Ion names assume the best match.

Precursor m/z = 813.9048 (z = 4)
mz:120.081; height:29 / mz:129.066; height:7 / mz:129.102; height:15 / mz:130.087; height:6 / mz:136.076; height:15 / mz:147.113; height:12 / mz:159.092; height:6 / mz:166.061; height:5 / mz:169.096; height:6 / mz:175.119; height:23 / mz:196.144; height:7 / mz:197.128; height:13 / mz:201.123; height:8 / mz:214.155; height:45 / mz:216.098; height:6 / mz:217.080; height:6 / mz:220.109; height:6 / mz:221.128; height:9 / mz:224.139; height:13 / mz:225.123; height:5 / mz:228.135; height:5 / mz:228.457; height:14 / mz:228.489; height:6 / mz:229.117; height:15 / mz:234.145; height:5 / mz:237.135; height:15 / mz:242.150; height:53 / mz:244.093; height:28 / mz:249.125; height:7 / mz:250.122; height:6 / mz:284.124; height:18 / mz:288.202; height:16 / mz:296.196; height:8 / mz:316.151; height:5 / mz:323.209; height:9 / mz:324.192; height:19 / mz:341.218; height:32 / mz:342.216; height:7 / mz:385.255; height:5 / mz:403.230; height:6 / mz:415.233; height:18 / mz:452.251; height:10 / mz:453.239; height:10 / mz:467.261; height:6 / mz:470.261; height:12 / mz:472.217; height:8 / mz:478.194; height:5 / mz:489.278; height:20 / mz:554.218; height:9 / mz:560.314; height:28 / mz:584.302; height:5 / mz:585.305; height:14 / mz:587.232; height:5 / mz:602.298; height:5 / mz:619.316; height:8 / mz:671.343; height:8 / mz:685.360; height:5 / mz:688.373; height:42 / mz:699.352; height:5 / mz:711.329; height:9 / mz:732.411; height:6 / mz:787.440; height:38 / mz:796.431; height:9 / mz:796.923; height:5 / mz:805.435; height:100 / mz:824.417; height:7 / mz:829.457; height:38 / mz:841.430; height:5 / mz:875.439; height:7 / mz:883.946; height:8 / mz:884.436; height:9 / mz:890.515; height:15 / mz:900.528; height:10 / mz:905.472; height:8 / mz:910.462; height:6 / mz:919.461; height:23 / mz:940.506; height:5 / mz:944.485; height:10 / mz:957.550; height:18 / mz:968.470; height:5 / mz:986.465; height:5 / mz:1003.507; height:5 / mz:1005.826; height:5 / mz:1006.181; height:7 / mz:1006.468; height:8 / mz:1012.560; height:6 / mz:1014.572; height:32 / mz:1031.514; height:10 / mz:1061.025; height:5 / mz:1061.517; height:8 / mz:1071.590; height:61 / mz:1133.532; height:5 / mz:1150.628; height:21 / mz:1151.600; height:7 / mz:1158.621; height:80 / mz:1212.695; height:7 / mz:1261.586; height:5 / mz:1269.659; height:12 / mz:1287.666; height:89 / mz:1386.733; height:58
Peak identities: 829.457 is y7; 919.461 is b17++; 415.233 is y7++; 129.102 is y1-H2O; 147.113 is y1; 944.485 is y8; 1031.514 is y9; 619.316 is y5; 1061.517 is b20++ isotope; 883.946 is b16++; 875.439 is b16-NH3++; 732.411 is y6; 130.087 is y1-NH3; 250.122 is y2; 910.462 is b17-H2O++; 699.352 is y20+++; 1061.025 is b20++; 1003.507 is b19++; 602.298 is y5-NH3
Candidate peptides:
  MAQDLKDIIEHLNTSGAPADTSDPLQQICK (0.90)
Chemical formula: C137H226N38O49S2 | Monoisotopic mass: 3251.5802 Da | Bonds covered: 12 of 29 | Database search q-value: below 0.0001 | Source protein: Nuclear pore glycoprotein p62 (NUP62, P37198) | Position in protein: 447-476 | Stretches of unproven order: M1-E10, H11-G16, P18-A19, Q26-I28

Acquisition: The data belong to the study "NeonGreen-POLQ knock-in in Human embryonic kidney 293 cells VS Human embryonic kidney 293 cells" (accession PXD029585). The origin of the sample is Homo sapiens. Conditions of this sample: strain: HEK-293T; material: nuclear extract; extract: mNeonGreen-Trap immunoprecipitation. Digested with trypsin. Instrument and fragmentation method: Orbitrap Exploris 480, HCD.